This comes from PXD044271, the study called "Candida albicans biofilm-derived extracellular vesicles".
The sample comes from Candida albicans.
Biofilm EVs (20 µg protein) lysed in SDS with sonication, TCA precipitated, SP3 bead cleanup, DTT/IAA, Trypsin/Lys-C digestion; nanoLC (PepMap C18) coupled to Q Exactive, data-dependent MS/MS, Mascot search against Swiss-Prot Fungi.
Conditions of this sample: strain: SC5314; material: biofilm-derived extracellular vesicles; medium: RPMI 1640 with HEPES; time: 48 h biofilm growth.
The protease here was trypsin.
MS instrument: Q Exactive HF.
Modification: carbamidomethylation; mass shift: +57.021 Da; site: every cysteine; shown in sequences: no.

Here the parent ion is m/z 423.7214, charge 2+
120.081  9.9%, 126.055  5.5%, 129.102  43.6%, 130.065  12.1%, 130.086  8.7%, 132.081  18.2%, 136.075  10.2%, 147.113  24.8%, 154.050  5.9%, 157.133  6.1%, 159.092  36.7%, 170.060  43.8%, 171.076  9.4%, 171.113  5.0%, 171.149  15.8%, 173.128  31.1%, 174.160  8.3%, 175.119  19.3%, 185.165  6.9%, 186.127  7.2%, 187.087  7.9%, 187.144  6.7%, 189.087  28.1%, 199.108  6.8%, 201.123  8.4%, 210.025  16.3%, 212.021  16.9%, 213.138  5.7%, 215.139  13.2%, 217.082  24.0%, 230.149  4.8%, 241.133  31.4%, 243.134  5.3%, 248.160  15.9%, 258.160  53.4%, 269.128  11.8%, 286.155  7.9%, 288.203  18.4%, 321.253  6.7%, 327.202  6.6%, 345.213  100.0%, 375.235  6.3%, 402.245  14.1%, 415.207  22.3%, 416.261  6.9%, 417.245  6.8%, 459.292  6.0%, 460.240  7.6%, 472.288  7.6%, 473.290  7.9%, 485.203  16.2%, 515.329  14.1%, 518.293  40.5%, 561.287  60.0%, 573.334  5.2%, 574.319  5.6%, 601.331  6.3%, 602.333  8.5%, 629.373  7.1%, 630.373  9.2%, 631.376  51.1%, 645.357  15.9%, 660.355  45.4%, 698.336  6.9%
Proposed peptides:
#1 WVTDPTK (confident, 99%)
Chemical formula: C39H59N9O12
Matched intensity: 40%
Bonds covered: 6 of 6
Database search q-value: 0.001
Protein's organism: Candida albicans
Order not shown by the fragments: none
Annotated peaks: [(129.10, "y1-H2O"), (130.09, "y1-NH3"), (147.11, "y1"), (159.09, "immonium W"), (230.15, "y2-H2O"), (248.16, "y2"), (258.16, "a2"), (286.16, "b2"), (327.20, "y3-H2O"), (345.21, "y3"), (415.21, "parent-NH3 2+"), (460.24, "y4"), (561.29, "y5"), (660.36, "y6")]